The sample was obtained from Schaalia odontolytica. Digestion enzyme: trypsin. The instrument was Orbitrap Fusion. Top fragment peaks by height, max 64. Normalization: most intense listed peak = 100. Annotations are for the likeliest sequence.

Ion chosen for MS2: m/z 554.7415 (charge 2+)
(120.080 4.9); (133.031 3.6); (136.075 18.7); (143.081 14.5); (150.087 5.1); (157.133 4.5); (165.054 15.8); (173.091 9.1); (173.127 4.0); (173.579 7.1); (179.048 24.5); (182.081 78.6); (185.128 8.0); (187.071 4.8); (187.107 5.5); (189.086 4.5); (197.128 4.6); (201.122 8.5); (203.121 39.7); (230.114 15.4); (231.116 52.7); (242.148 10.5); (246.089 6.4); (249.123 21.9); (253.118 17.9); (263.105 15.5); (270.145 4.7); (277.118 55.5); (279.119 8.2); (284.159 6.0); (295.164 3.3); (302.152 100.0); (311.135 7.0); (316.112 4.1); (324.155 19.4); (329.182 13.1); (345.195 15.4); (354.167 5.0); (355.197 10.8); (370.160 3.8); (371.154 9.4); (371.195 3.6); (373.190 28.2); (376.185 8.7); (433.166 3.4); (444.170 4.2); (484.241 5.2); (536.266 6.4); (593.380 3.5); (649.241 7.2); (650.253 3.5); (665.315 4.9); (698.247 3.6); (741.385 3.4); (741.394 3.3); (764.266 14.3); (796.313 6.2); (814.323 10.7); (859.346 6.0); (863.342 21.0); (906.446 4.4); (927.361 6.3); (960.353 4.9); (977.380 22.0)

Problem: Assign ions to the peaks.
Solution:
182.081,y1+ +Y
295.164,y2+ +L
665.315,y6+
187.071,b2+ +DA
316.112,b3+ +E
444.170,b4+ +Q
814.323,b8+
796.313,b8-H2O+
136.075,imm(Y)

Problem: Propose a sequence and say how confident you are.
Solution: DAEQPSGELY
Confidence: 0.99
Also possible: none close

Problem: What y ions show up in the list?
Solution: y1, y2 and y6.